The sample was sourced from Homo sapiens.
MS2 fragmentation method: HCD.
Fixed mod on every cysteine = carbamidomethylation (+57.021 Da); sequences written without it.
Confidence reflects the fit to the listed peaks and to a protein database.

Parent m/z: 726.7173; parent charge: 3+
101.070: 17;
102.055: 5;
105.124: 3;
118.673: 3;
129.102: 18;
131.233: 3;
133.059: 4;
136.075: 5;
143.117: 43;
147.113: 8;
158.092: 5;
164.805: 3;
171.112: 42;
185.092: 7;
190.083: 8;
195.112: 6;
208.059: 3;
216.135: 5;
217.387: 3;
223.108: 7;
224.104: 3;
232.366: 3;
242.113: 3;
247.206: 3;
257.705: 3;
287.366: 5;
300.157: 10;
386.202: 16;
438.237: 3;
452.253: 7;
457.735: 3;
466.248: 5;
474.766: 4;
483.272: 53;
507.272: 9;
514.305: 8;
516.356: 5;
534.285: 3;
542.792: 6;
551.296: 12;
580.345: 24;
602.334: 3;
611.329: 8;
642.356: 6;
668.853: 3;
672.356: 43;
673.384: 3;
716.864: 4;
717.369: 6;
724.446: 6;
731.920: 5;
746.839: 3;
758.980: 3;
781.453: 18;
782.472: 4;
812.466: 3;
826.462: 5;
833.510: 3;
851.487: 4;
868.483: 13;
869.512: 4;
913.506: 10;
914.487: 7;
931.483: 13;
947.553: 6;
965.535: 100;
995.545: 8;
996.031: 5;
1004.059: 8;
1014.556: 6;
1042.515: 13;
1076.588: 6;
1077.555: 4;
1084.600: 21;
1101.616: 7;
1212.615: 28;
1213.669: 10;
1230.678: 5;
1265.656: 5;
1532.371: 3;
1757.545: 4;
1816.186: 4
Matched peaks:
- 133.06: y1 +N
- 190.08: y2 +G
- 386.20: y4 +PV
- 514.31: y5 +K
- 724.45: y7 +PL
- 781.45: y8 +G
- 868.48: y9 +S
- 965.54: y10 +P
- 483.27: y10^2+
- 171.11: b2 +AV
- 300.16: b3 +E
- 812.47: b8
- 507.27: b10^2+ +SN
- 542.79: b11^2+ +A
- 1212.62: b12 +Q
- 474.77: y10-NH3^2+
- 1076.59: y11-NH3
- 1014.56: b21-NH3^2+
- 143.12: a2
- 185.09: internal-PS
- 216.14: internal-SK
- 224.10: internal-PSG-H2O
- 242.11: internal-PSG
- 580.35: internal-PSGPLK
- 101.07: imm Q
- 102.06: imm E
Interpretation: AVESSKPLSNAQPSGPLKPVGN picked at isotope +1 (likely, 65%) or AVESSKPLSNAQ(deam)PSGPLKPVGN (long shot, 25%)
Either deamidation, or the instrument picked a heavier isotope.
Taxon: Homo sapiens; Observed mass: 2177.130 Da (M+1 peak)